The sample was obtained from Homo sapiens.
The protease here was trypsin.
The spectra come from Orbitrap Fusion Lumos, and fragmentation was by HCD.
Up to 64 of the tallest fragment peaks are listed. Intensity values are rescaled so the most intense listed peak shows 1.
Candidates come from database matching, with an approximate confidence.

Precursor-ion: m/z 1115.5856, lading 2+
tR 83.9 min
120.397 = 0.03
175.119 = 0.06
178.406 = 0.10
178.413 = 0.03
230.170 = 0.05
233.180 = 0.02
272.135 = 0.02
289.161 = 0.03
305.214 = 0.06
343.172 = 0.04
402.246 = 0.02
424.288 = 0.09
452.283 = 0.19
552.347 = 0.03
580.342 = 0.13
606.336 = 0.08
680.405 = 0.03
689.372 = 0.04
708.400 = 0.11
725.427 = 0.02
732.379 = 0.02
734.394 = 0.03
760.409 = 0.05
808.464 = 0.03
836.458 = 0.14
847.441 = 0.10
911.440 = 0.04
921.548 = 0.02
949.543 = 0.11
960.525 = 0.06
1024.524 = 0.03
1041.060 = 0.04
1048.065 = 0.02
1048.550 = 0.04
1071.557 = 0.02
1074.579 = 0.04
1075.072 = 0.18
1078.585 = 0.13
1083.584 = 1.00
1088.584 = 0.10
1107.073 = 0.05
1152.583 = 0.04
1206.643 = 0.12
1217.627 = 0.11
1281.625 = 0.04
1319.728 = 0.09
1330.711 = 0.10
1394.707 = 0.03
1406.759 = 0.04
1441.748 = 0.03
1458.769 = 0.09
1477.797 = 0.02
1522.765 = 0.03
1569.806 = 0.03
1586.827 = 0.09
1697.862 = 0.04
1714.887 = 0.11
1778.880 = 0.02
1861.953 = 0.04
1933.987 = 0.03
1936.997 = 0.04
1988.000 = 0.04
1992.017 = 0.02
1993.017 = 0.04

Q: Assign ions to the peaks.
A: 175.119 y1 | 272.135 y2-NH3 | 289.161 y2 | 305.214 tag ion | 402.246 y3 | 424.288 a1 | 452.283 b1 | 552.347 a2 | 580.342 b2 | 606.336 y5 | 680.405 a3 | 689.372 y6-CH4SO | 708.400 b3 | 760.409 y7-CH4SO | 808.464 a4 | 836.458 b4 | 847.441 y8-CH4SO | 911.440 y8 | 921.548 a5 | 949.543 b5 | 960.525 y9-CH4SO | 1024.524 y9 | 1078.585 b6 | 1083.584 parent-CH4SO²⁺ | 1088.584 y10-CH4SO | 1107.073 parent-NH3²⁺ | 1152.583 y10 | 1206.643 b7 | 1217.627 y11-CH4SO | 1281.625 y11 | 1319.728 b8 | 1330.711 y12-CH4SO | 1394.707 y12 | 1406.759 b9 | 1458.769 y13-CH4SO | 1477.797 b10 | 1522.765 y13 | 1586.827 y14-CH4SO | 1714.887 y15-CH4SO | 1778.880 y15

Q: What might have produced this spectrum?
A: (tmtpro)-FQQQLEQLSAM(ox)GFLNR
ID confidence: 99%
Other contenders: none found

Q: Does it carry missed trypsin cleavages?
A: Zero missed sites.

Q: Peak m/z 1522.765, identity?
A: m/z 1522.765 is due to y13, that is, the last 13 residues (QLEQLSAMGFLNR), charge 1+.